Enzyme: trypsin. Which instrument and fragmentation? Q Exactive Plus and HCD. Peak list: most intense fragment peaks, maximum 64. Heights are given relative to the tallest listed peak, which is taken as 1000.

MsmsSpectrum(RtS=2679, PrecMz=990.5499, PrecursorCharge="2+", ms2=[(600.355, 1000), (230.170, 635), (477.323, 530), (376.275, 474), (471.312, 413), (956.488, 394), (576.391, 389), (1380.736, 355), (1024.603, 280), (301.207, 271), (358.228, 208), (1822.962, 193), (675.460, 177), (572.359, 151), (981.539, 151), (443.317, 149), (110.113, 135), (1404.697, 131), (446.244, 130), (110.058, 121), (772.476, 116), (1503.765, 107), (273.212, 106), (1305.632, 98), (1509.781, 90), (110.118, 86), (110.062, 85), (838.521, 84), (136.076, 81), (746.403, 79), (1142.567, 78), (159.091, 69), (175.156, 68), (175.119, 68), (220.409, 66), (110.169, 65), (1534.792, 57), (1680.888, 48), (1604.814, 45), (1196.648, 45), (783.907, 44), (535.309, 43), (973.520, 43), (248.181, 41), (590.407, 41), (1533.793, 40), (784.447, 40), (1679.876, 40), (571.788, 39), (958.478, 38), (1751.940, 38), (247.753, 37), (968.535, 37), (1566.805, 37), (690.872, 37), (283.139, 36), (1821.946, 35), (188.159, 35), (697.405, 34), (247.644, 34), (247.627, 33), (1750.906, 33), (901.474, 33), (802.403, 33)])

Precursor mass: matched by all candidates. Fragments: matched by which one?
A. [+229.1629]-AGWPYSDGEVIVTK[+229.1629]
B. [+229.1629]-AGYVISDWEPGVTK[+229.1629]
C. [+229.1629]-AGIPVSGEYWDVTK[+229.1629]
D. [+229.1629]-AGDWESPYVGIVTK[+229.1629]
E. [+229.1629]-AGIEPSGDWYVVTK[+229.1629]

The answer is E. b and y ions matched in the spectrum: 9 for A, 9 for B, 11 for C, 9 for D and 23 for E.

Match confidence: 0.99
What each peak is: 136.076 -> imm(Y) | 159.091 -> imm(W) | 230.170 -> intact tag | 273.212 -> a(1) | 301.207 -> b(1) | 358.228 -> b(2) | 376.275 -> y(1) | 443.317 -> a(3) | 471.312 -> b(3) | 477.323 -> y(2) | 572.359 -> a(4) | 576.391 -> y(3) | 600.355 -> b(4) | 675.460 -> y(4) | 690.872 -> y(10)(2+) | 697.405 -> b(5) | 784.447 -> b(6) | 838.521 -> y(5) | 956.488 -> b(8) | 981.539 -> parent-H2O(2+) | 1024.603 -> y(6) | 1142.567 -> b(9) | 1196.648 -> y(8) | 1305.632 -> b(10) | 1380.736 -> y(10) | 1404.697 -> b(11) | 1503.765 -> b(12) | 1509.781 -> y(11) | 1604.814 -> b(13) | 1679.876 -> y(13) | 1680.888 -> y(13) iso1